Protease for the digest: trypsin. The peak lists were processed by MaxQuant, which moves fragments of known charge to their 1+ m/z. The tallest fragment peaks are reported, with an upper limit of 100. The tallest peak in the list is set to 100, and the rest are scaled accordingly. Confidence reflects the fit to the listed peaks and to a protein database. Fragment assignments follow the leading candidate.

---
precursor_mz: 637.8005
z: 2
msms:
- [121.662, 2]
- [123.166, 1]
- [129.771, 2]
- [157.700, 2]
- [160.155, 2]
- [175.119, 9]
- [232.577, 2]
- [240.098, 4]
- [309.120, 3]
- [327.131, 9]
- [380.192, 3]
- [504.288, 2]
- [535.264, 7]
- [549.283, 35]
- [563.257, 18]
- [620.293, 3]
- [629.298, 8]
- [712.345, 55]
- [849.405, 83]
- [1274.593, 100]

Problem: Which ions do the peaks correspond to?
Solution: 175.12 [y1], 549.28 [y5], 712.35 [y6], 849.41 [y7], 240.10 [b2], 327.13 [b3], 563.26 [b5], 309.12 [b3-H2O], 535.26 [a5], 1274.59 [precursor]

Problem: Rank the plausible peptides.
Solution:
- (-17.03)-QQSVHYGSMVR (confidence 99%)

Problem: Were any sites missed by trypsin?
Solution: There are none.

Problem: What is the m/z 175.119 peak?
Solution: m/z 175.119 is identified as y1, representing the last residue (R), charge 1+.